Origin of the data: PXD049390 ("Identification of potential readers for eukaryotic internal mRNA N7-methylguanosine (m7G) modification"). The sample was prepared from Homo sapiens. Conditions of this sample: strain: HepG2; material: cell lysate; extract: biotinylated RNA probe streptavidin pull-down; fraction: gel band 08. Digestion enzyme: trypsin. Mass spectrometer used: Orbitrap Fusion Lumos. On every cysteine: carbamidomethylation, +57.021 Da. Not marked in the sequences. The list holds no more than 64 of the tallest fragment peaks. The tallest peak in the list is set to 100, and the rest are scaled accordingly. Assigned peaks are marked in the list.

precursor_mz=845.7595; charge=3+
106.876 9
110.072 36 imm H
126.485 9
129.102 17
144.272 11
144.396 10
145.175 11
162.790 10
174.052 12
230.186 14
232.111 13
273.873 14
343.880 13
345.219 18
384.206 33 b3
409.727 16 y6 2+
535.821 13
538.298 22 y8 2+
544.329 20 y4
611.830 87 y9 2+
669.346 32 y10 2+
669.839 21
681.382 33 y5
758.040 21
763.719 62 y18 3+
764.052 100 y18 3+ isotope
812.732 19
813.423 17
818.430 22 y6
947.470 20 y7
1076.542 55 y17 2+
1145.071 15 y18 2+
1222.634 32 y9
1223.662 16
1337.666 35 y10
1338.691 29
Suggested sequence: VFHGNESLWKN(+0.98)FKEHHQLQR
ID confidence: 90%
Elemental formula: C115H167N35O31 | Theoretical neutral mass: 2534.2567 Da | Matched intensity: 68% | Source protein: Dehydrogenase/reductase SDR family member 2, mitochondrial (DHRS2, Q13268) | Position in protein: 225-244 | Precursor neutral mass: 2534.257 Da | Stretches of unproven order: V1-F2, G4-K10, Q17-R20